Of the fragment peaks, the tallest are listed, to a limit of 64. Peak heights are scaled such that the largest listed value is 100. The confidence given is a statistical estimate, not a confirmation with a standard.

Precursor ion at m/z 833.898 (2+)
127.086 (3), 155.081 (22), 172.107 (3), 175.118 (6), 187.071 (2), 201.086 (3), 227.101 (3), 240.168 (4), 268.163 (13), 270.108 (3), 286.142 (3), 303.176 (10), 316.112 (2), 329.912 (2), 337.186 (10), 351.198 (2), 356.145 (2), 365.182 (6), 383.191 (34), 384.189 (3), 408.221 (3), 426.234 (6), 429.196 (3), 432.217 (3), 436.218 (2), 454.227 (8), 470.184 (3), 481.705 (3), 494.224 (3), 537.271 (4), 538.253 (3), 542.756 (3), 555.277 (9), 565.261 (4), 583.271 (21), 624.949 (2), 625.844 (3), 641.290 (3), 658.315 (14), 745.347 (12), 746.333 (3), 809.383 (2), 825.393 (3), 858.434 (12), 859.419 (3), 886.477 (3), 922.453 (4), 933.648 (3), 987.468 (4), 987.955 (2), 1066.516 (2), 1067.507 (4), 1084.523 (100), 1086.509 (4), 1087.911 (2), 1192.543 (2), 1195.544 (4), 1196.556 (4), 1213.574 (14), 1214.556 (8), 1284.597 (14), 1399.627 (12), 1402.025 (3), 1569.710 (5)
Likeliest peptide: PGLDAEPELSPEEQR (high)
Modifications: none
Molecular formula: C70H111N19O28
Theoretical neutral mass: 1665.7846 Da
Cleavages seen: 13 of 14
Fragment assignments: 127.086 (a2), 155.081 (b2), 175.118 (y1), 187.071 (internal DA), 201.086 (internal AE), 227.101 (internal EP), 240.168 (a3), 268.163 (b3), 303.176 (y2), 316.112 (internal DAE), 356.145 (internal EPE), 365.182 (b4-H2O), 383.191 (b4), 426.234 (a5), 429.196 (internal LDAE), 432.217 (y3), 436.218 (b5-H2O), 454.227 (b5), 555.277 (a6), 565.261 (b6-H2O), 583.271 (b6), 641.290 (y5-NH3), 658.315 (y5), 745.347 (y6), 825.393 (precursor-NH3++), 858.434 (y7), 922.453 (b9), 987.468 (y8), 1066.516 (y9-H2O), 1067.507 (y9-NH3), 1084.523 (y9), 1195.544 (y10-H2O), 1196.556 (y10-NH3), 1213.574 (y10), 1284.597 (y11), 1399.627 (y12), 1569.710 (y14)

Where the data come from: The sample: run type: standard. The experiment used HCD for fragmentation. The peptides are synthetic standards.